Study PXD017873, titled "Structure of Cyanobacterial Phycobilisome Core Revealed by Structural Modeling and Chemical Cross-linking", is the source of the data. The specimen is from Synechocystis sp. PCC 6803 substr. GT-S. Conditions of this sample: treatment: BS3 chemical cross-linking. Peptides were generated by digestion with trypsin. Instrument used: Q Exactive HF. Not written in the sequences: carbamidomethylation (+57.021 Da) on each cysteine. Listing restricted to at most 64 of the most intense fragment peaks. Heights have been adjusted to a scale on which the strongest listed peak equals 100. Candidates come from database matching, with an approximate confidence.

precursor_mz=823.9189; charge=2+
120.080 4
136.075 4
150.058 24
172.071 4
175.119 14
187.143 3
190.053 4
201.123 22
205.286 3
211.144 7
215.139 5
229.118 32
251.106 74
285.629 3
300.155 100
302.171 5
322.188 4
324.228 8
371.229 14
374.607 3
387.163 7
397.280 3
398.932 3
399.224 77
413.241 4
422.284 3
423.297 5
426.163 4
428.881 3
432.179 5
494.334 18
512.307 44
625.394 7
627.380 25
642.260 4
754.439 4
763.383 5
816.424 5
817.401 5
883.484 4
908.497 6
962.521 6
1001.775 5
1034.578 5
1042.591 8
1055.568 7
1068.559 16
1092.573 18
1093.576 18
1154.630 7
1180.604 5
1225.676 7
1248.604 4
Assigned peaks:
- y1, 150.058
- y2, 251.106
- y11, 1248.604
- b2, 229.118
- b3, 300.155
- b4, 399.224
- b5, 512.307
- b6, 625.394
- b7, 754.439
- b8, 883.484
- b10, 1068.559
- a2, 201.123
- a4, 371.229
- internal-LT-28, 187.143
- internal-LT, 215.139
- internal-SLT, 302.171
- internal-LAVI, 397.280
Hits:
1) DLAVIIEENAQSLTM: 99%
Mods: none
Chemical formula: C70H119N17O26S
Error: -0.0 ppm
Matched intensity: 64%
Bond coverage: 10 of 14
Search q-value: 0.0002
Source protein: Dihydrolipoamide acetyltransferase component of pyruvate dehydrogenase complex (odhB, P74510)
Residues: 419-433
Organism: Synechocystis sp.
Order not fixed by the main ion series: D1-L2, N9-A10, Q11-L13